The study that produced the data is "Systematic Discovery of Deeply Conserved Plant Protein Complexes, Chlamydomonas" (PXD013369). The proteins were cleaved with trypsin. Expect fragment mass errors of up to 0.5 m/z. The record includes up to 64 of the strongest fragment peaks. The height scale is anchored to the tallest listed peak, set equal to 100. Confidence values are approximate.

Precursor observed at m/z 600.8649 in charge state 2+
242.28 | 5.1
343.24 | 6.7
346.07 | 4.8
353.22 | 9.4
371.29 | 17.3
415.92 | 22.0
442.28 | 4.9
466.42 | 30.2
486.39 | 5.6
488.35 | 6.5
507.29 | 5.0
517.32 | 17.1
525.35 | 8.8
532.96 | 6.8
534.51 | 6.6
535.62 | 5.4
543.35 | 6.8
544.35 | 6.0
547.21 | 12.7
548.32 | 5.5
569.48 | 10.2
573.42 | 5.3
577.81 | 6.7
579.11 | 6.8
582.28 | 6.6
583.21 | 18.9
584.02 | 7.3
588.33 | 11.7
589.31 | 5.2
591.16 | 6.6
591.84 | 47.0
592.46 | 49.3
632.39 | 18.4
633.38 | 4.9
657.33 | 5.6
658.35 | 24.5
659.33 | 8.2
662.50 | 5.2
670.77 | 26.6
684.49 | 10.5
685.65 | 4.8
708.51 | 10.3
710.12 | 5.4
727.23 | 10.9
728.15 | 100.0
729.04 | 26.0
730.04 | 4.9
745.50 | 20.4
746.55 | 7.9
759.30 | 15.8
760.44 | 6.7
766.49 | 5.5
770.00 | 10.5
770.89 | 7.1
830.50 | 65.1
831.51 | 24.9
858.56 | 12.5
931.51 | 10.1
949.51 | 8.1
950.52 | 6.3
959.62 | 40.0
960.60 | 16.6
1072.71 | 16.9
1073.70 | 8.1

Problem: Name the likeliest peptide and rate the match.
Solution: KLTLIDTAGIR, probability 99%

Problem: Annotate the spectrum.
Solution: 517.32 [y5], 632.39 [y6], 745.50 [y7], 858.56 [y8], 959.62 [y9], 1072.71 [y10], 242.28 [b2], 343.24 [b3], 569.48 [b5], 684.49 [b6], 591.84 [parent-H2O 2+], 633.38 [y6 M+1], 685.65 [b6 M+1], 746.55 [y7 M+1], 960.60 [y9 M+1], 1073.70 [y10 M+1]

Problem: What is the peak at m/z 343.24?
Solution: That peak, m/z 343.24, is b3: the first 3 residues (KLT), charge 1+.

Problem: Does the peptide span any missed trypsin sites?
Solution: n = 1; after K1.